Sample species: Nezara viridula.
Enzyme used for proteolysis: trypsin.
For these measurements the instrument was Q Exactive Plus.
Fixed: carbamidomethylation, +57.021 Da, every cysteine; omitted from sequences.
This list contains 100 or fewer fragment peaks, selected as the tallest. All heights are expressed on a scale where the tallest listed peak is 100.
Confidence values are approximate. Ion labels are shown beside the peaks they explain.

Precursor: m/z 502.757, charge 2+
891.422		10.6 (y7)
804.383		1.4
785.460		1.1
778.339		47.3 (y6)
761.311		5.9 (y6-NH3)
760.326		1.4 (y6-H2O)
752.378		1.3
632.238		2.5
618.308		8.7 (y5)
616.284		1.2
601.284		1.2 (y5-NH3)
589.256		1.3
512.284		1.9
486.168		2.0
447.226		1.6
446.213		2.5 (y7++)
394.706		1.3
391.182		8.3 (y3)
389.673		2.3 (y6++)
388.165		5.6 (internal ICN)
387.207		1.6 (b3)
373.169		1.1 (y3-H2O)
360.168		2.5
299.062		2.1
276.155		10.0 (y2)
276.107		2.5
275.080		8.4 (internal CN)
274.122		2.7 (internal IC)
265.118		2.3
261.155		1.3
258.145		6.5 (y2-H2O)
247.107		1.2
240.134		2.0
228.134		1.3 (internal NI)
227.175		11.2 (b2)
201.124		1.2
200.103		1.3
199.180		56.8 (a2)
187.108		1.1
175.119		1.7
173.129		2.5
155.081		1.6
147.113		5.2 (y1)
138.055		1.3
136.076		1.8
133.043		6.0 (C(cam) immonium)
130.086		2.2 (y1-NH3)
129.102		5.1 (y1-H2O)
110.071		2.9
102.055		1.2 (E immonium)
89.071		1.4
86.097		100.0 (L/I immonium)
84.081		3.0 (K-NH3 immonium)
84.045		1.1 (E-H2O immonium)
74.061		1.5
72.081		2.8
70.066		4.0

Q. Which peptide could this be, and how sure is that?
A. IICNIDEK, near certain, 99%

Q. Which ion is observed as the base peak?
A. The peak at m/z 86.097 belongs to L/I immonium, i.e. the immonium ion of leucine or isoleucine.

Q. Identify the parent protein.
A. Alanine--tRNA ligase (NEZAVI_LOCUS494, A0A9P0DY89), residues 588 to 595.

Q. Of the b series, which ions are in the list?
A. b2 and b3.